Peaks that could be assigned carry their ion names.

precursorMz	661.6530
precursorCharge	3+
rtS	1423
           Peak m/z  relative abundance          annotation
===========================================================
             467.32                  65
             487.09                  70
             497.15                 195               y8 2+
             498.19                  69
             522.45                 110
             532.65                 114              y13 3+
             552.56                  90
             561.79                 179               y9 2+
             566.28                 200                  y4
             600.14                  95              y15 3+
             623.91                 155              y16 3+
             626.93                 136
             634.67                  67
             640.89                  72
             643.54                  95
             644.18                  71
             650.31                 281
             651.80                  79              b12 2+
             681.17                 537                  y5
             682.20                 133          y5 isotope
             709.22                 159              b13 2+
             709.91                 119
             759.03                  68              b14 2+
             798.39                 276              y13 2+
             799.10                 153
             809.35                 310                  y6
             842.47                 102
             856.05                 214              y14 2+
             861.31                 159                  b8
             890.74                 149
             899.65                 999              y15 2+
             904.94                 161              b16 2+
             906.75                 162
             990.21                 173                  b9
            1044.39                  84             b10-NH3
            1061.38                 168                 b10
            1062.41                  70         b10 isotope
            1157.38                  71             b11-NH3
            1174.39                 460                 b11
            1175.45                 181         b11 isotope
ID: NASDSRTEEALKDVYER - 99%
Modifications: none
Monoisotopic mass: 1981.9341 Da
Precursor error: +1.5 ppm
Species: Trichococcus patagoniensis
Measured neutral mass: 1981.937 Da

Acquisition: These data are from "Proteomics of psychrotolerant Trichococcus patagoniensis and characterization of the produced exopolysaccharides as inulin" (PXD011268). Source organism: Trichococcus patagoniensis. The sample: strain: DSM 18806T; material: cells; treatment: growth at 30 °C; extract: French press lysate, in-gel tryptic digest; fraction: gel slice a. The protease here was trypsin. Instrument: LTQ Orbitrap (fragmentation by CID). Fragments were measured at unit resolution, so match them within 0.5 m/z.